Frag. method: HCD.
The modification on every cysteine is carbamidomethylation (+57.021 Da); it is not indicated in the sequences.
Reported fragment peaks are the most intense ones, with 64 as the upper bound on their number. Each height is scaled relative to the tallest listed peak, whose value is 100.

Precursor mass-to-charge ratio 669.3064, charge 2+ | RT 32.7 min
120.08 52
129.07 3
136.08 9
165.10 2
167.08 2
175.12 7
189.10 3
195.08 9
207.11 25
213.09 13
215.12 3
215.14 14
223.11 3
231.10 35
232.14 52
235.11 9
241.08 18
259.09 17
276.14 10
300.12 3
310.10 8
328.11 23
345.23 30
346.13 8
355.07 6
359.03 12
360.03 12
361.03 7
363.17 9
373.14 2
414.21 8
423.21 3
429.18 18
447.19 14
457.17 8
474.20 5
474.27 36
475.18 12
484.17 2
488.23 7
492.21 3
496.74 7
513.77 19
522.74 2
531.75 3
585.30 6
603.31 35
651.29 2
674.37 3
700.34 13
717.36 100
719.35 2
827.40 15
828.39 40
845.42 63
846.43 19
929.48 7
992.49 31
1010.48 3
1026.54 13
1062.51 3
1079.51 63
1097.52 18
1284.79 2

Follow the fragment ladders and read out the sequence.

For precursor m/z 669.3064 and charge 2+: neutral mass 1336.598 Da.

y series, read from the C-terminus, beginning at water plus a proton (19.018):
y1 175.12: +156.10 = R
y2 232.14: +57.02 = G
y3 345.23: +113.09 = L/I
y4 474.27: +129.04 = E
y5 603.31: +129.04 = E
y6 717.36: +114.05 = N
y7 845.42: +128.06 = Q
y8 992.49: +147.07 = F
y9 1079.51: +87.02 = S
Last y ion to whole peptide (MH+): 258.10 = tentatively E + E

b fragments, read from the N-terminus, starting with one proton (1.007):
b2 259.09: +258.08 = tentatively E + E
b3 346.13: +87.04 = S

Putting the steps together: (258.08 Da)SFQNEELGR. This is not a full sequence. I and L are not distinguished.

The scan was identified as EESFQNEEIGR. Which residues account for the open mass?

258.08: EE, 258.085 by calculation
The peptide's calculated mass is 1336.590 Da.

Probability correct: 99%
Fragment annotation: {"y1": 175.12, "y2": 232.14, "y3": 345.23, "y4": 474.27, "y5": 603.31, "y6": 717.36, "y7": 845.42, "y7(2+)": 423.21, "y8": 992.49, "y8(2+)": 496.74, "y9": 1079.51, "b2": 259.09, "b3": 346.13, "y2-NH3": 215.12, "y5-H2O": 585.30, "y7-H2O": 827.40, "y7-NH3": 828.39, "y7-H2O(2+)": 414.21, "y8-NH3(2+)": 488.23, "y9-NH3(2+)": 531.75, "b2-H2O": 241.08, "b3-H2O": 328.11, "b4-H2O": 475.18, "a2": 231.10, "int. SF-CO": 207.11, "int. SF": 235.11, "int. FQ": 276.14, "int. SFQ": 363.17, "int. NEE": 373.14, "int. ESFQ": 492.21, "F immonium": 120.08}